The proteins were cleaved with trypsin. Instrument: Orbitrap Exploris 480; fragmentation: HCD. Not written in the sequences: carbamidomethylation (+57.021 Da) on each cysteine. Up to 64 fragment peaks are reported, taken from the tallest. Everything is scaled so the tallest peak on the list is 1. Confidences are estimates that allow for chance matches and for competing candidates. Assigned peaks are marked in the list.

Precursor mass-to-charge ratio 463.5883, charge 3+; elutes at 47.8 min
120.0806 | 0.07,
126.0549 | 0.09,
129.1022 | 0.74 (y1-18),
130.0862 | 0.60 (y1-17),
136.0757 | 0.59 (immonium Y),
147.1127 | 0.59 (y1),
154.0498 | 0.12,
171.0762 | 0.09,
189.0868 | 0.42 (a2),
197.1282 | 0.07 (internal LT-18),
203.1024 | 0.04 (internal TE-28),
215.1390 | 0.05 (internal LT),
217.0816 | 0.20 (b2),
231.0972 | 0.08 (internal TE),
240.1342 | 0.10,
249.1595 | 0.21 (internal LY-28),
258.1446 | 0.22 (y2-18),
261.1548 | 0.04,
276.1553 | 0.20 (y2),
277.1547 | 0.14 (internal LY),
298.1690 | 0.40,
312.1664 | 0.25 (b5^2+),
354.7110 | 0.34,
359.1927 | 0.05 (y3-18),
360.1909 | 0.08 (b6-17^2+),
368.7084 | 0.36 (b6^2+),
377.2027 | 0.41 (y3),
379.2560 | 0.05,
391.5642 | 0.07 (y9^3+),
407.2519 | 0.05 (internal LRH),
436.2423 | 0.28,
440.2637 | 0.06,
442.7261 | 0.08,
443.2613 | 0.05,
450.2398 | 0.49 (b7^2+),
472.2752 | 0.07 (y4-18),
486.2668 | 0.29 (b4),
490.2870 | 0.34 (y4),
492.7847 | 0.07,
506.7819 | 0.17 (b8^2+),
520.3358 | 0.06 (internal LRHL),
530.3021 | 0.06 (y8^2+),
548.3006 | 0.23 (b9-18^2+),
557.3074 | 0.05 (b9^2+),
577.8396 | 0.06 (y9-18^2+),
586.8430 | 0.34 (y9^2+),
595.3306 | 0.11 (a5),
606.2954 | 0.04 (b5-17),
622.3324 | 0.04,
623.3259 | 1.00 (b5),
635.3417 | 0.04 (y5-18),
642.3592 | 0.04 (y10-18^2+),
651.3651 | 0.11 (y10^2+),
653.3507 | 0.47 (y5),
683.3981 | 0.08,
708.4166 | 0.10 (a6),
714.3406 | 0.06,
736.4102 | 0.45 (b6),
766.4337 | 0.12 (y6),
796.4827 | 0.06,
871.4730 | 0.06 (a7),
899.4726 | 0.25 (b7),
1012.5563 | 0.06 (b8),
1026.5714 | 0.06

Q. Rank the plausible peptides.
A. SELRHLYLTEK
Confidence in the match: firm, 99%